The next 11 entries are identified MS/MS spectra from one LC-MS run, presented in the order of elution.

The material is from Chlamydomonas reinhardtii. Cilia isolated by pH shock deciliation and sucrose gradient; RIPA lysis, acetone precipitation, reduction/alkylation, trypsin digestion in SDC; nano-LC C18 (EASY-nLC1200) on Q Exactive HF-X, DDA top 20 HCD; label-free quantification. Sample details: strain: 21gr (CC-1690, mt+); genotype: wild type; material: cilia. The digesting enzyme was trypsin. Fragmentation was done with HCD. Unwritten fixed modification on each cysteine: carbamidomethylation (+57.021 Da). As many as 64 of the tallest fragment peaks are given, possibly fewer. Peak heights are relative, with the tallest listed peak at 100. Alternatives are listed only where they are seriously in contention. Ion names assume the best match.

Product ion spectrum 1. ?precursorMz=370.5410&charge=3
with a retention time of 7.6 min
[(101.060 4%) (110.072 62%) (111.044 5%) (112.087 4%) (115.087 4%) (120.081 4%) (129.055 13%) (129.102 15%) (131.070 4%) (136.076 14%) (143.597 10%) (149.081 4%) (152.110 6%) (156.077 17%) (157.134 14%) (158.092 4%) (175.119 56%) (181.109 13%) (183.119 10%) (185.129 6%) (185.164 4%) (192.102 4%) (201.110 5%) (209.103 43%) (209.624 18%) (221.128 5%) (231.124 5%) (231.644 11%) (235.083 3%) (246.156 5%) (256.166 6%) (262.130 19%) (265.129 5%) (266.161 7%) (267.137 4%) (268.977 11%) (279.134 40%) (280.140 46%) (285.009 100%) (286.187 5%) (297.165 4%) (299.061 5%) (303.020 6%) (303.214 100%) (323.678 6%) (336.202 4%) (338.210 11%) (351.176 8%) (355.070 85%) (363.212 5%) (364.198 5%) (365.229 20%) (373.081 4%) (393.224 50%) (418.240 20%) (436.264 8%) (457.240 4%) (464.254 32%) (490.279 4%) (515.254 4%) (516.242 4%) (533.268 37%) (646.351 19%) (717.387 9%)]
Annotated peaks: 110.072 = imm(H), 112.087 = imm(R-17), 143.597 = y2-17^2, 152.110 = y2^2, 157.134 = AI-28 internal, 158.092 = y1-17, 175.119 = y1, 181.109 = a2, 185.129 = AI internal, 201.110 = y3-17^2, 209.103 = b2, 209.624 = y3^2, 256.166 = AAI internal, 262.130 = b3-18, 267.137 = y4^2, 280.140 = b3, 286.187 = y2-17, 303.214 = y2, 323.678 = y5^2, 365.229 = a4, 393.224 = b4, 418.240 = y3, 515.254 = y4-18, 516.242 = y4-17, 533.268 = y4, 646.351 = y5, 717.387 = y6
Proposed peptides:
  HAAIALDDKR, confident

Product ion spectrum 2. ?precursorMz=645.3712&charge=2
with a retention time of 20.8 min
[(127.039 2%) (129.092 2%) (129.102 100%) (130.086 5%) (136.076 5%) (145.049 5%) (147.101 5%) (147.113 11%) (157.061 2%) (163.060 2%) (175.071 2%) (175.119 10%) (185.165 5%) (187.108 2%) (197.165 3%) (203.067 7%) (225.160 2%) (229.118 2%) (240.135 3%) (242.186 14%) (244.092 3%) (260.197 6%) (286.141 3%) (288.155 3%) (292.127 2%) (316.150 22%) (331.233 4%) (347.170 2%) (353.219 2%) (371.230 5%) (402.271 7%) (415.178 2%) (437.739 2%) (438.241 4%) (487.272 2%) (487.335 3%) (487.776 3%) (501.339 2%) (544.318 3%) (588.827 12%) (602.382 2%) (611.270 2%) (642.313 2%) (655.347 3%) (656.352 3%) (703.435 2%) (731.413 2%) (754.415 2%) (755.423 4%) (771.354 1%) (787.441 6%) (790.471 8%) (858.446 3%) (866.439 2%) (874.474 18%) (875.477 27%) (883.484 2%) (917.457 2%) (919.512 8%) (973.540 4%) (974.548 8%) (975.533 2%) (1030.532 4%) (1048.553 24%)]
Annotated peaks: 129.102 = y1-18, 130.086 = y1-17, 147.113 = y1, 225.160 = b2-17, 242.186 = b2, 260.197 = y2, 331.233 = y3, 353.219 = b3-18, 371.230 = b3, 402.271 = y4, 501.339 = y5, 588.827 = y11^2, 602.382 = y6, 703.435 = y7, 790.471 = y8, 919.512 = y9, 1048.553 = y10
Proposed peptides:
  LKEESTTVAALK, confident
Probable second peptide in the scan: SDLVSGNEALKR (2+), giving 175.119 = y1, 203.067 = b2, 316.150 = b3, 487.335 = y4, 787.441 = y7, 874.474 = y8, 973.540 = y9

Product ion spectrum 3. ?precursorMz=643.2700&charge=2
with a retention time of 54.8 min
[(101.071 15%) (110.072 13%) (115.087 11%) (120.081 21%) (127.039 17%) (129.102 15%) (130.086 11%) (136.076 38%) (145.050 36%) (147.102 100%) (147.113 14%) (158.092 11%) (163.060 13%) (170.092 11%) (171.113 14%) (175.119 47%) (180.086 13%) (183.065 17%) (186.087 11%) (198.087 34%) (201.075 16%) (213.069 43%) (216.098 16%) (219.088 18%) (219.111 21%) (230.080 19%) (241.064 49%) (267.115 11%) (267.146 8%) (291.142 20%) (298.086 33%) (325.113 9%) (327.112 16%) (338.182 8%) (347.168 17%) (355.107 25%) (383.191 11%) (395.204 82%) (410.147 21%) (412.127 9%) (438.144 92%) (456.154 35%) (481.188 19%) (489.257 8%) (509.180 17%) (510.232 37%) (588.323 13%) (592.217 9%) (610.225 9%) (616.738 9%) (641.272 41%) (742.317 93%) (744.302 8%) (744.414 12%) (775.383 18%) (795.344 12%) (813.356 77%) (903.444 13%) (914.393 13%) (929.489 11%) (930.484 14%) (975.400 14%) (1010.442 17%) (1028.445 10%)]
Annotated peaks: 136.076 = imm(Y), 158.092 = y1-17, 175.119 = y1, 198.087 = GGT-18 internal, 216.098 = GGT internal, 338.182 = y2, 395.204 = y3, 510.232 = y4, 641.272 = y5, 742.317 = y6, 795.344 = y7-18, 813.356 = y7, 1010.442 = y10-18, 1028.445 = y10
Proposed peptides:
  CPGGTATMDGYR, confident

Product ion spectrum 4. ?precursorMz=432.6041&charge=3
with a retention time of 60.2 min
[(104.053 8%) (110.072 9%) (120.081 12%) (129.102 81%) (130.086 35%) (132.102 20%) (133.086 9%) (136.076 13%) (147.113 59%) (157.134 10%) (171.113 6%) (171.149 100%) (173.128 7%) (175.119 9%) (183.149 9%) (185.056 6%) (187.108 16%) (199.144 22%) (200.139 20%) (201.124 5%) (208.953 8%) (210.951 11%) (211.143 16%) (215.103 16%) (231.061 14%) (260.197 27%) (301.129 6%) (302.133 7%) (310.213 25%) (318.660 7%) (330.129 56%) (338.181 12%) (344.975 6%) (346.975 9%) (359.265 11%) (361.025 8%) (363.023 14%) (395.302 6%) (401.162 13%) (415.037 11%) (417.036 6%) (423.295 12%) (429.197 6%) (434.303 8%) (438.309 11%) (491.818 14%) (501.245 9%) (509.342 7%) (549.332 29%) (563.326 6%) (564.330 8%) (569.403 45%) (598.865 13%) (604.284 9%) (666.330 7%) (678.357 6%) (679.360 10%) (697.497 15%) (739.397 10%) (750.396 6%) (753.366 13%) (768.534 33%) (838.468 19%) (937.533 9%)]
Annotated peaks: 129.102 = y1-18, 130.086 = y1-17, 147.113 = y1, 171.113 = VA internal, 171.149 = a2, 183.149 = PI-28 internal, 187.108 = VD-28 internal, 199.144 = b2, 200.139 = AK internal, 211.143 = PI internal, 215.103 = VD internal, 231.061 = DD internal, 260.197 = y2, 310.213 = PIV internal, 330.129 = VDD internal, 359.265 = y3, 423.295 = PIVI internal, 429.197 = b4, 434.303 = y8^2, 438.309 = KPIV internal, 491.818 = y9^2, 549.332 = y10^2, 569.403 = y5, 598.865 = y11^2, 697.497 = y6, 768.534 = y7, 937.533 = b9
Proposed peptides:
  VVDDVAKPIVIK, confident

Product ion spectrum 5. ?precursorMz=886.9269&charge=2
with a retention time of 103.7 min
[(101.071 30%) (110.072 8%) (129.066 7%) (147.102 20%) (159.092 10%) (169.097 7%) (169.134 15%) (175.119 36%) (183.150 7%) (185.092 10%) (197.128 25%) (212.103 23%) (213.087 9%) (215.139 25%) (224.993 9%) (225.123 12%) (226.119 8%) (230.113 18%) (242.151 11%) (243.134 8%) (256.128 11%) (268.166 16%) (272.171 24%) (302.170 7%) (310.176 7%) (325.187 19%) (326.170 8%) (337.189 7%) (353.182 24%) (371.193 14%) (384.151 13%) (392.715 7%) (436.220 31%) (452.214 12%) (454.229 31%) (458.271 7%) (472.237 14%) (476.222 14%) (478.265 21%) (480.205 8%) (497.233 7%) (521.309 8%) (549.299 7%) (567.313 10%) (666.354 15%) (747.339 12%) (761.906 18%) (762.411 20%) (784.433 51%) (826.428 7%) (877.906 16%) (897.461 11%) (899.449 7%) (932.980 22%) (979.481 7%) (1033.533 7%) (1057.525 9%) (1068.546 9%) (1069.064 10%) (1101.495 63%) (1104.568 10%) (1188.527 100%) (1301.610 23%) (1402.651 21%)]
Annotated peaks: 101.071 = imm(Q), 159.092 = imm(W), 175.119 = y1, 185.092 = SP internal, 212.103 = QT-18 internal, 215.139 = a2, 225.123 = b2-18, 226.119 = PQ internal, 230.113 = QT internal, 242.151 = LQ internal, 243.134 = b2, 302.170 = TIS internal, 353.182 = b3-18, 371.193 = b3, 454.229 = b4-18, 472.237 = b4, 476.222 = y3, 497.233 = PQEAA internal, 567.313 = b5-18, 747.339 = y6, 877.906 = parent-18^2, 897.461 = b8, 1101.495 = y9, 1188.527 = y10, 1301.610 = y11, 1402.651 = y12
Proposed peptides:
  ELQTISPQEAAEWDR, confident

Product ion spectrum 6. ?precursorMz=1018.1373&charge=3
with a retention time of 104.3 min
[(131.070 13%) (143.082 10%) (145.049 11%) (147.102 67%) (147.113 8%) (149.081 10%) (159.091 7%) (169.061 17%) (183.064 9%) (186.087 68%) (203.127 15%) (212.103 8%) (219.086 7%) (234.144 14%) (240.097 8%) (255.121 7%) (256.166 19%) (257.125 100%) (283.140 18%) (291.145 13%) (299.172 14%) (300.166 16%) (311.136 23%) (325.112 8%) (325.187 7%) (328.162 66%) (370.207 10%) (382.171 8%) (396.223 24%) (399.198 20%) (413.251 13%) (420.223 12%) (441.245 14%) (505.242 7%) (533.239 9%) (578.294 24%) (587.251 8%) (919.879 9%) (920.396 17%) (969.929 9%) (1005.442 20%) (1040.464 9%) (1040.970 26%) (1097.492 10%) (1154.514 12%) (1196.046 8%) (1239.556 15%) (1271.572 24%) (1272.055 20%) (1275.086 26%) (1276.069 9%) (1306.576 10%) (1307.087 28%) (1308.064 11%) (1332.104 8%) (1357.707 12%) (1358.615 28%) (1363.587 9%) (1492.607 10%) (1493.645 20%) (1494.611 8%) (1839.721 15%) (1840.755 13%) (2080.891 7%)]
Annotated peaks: 147.113 = y1, 159.091 = imm(W), 169.061 = b2-17, 186.087 = b2, 234.144 = y2, 240.097 = b3-17, 256.166 = AAI internal, 257.125 = b3, 299.172 = NLA internal, 300.166 = a4, 311.136 = b4-17, 328.162 = b4, 370.207 = NLAA internal, 413.251 = a5, 420.223 = y3, 441.245 = b5, 578.294 = y5, 1040.464 = y19^2, 1306.576 = y24^2, 1307.087 = y24^2 isotope
Proposed peptides:
  GQAAIASM(ox)NLAAVSSATPCRPCEDGTWSK, probable

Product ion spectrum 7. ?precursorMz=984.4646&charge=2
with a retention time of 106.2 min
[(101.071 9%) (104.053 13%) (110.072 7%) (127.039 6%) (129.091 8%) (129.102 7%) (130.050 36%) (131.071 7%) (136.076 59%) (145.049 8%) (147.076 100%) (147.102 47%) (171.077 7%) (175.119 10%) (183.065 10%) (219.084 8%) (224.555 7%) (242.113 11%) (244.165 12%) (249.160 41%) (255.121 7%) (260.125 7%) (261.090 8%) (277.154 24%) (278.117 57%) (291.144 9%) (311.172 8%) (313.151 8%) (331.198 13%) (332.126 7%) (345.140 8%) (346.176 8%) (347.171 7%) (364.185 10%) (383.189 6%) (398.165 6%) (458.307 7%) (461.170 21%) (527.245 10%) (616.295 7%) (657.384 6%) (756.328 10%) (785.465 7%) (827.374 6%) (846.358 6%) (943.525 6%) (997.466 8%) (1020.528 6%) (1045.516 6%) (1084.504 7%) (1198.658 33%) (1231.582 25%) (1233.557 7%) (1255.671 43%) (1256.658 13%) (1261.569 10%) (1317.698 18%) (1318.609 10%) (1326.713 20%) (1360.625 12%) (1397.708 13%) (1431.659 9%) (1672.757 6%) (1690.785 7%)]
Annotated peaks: 101.071 = imm(Q), 104.053 = imm(M), 110.072 = imm(H), 130.050 = y1-17, 136.076 = imm(Y), 147.076 = y1, 242.113 = ATS-18 internal, 249.160 = a2, 260.125 = ATS internal, 261.090 = y2-17, 277.154 = b2, 278.117 = y2, 332.126 = y3-17, 346.176 = b3-18, 364.185 = b3, 1045.516 = b10
Proposed peptides:
  YLSAGIATMHSEVATSAMQ, probable

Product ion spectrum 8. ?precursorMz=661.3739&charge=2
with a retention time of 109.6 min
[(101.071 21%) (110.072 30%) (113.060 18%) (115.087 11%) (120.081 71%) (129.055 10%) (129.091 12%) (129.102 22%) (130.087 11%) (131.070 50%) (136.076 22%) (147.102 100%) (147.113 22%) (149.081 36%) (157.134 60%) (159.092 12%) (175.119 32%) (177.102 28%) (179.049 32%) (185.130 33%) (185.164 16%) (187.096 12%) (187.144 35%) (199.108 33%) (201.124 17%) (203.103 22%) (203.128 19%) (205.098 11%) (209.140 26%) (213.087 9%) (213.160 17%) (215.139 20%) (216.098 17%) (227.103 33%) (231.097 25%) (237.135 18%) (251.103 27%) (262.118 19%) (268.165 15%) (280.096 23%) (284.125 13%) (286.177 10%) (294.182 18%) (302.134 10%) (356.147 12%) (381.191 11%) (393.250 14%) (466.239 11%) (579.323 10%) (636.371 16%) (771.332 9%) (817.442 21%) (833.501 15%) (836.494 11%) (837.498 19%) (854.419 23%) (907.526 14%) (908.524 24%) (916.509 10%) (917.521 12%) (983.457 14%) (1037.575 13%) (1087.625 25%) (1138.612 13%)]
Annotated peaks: 120.081 = imm(F), 129.102 = y1-18, 130.087 = y1-17, 147.113 = y1, 157.134 = a2, 185.130 = b2, 268.165 = b3-18, 284.125 = TEA-18 internal, 286.177 = b3, 294.182 = y2, 302.134 = TEA internal, 393.250 = y3, 636.371 = y6, 836.494 = y8, 907.526 = y9
Proposed peptides:
  ALTEASLSGVVFK, confident

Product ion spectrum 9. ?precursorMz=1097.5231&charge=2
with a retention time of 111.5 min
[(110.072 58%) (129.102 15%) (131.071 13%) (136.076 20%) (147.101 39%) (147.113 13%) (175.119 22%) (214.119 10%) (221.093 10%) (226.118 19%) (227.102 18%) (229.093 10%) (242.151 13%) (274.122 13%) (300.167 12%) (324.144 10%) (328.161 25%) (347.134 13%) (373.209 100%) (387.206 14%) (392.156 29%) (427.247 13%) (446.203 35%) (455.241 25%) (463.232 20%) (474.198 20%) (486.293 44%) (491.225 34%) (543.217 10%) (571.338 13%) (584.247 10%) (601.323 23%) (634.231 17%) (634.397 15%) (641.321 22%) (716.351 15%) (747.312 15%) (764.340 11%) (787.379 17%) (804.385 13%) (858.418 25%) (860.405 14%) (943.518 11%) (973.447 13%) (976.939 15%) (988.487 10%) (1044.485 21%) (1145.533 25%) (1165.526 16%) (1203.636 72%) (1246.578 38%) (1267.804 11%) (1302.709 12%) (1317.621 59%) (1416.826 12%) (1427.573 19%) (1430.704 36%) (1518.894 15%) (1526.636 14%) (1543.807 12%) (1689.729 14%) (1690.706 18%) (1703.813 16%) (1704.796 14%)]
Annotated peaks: 129.102 = y1-18, 136.076 = imm(Y), 147.113 = y1, 214.119 = NV internal, 221.093 = b2, 227.102 = PE internal, 229.093 = GGN internal, 274.122 = CL internal, 328.161 = GGNV internal, 373.209 = y3, 387.206 = CLL internal, 392.156 = b4, 463.232 = a5, 474.198 = b5-17, 486.293 = y4, 491.225 = b5, 601.323 = y5, 634.231 = b6-17, 716.351 = y6, 747.312 = b7-17, 764.340 = b7, 787.379 = y7, 858.418 = y8, 860.405 = b8-17, 973.447 = y9, 1044.485 = y10, 1145.533 = y11, 1246.578 = y12, 1317.621 = y13, 1430.704 = y14, 1703.813 = y16
Proposed peptides:
  YGGNVCLLATTADAADDLPEK, confident

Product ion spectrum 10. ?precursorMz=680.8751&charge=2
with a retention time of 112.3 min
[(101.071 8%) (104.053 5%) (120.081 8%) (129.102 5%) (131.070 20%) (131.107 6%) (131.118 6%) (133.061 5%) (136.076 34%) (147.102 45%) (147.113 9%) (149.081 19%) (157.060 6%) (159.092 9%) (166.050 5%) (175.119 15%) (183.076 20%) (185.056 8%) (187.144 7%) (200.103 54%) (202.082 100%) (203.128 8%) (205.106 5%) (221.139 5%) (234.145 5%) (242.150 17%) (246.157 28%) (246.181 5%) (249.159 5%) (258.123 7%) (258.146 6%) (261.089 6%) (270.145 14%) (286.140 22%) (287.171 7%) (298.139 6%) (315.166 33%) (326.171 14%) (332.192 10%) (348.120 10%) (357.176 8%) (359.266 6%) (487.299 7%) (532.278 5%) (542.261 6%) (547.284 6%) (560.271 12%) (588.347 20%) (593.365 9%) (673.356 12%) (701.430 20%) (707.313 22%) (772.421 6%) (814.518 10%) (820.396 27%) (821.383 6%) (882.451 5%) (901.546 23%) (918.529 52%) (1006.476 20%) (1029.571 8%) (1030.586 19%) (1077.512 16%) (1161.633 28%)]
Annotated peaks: 101.071 = imm(Q), 120.081 = imm(F), 129.102 = y1-18, 147.113 = y1, 185.056 = b2-17, 202.082 = b2, 246.181 = y2, 287.171 = a3, 298.139 = b3-17, 315.166 = b3, 326.171 = PLD internal, 359.266 = y3, 560.271 = PLDSF internal, 593.365 = y5, 673.356 = PLDSFI internal, 918.529 = y8, 1029.571 = y9-17
Proposed peptides:
  SNLQPLDSFIVK, probable
Probable second peptide in the scan: DGIAWLCSVDAR (2+), giving 175.119 = y1, 246.157 = y2, 286.140 = b3, 357.176 = b4, 547.284 = y5, 707.313 = y6, 820.396 = y7, 1006.476 = y8, 1077.512 = y9

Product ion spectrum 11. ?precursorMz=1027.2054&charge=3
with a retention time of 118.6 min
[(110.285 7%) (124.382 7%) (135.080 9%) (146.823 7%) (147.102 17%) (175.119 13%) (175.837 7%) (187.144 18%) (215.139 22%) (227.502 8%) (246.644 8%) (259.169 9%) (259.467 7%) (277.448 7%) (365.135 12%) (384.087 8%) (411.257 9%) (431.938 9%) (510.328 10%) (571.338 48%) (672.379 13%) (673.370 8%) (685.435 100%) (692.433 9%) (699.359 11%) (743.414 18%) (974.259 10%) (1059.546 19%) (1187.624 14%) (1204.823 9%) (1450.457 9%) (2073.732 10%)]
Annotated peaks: 175.119 = y1, 187.144 = a2, 215.139 = b2, 411.257 = b4-18, 510.328 = b5-18, 571.338 = y4, 672.379 = y5, 743.414 = y6, 1059.546 = y9, 1187.624 = y10
Proposed peptides:
  TLLTVSLGTAYADGDTVTLQSTQATPWLR, probable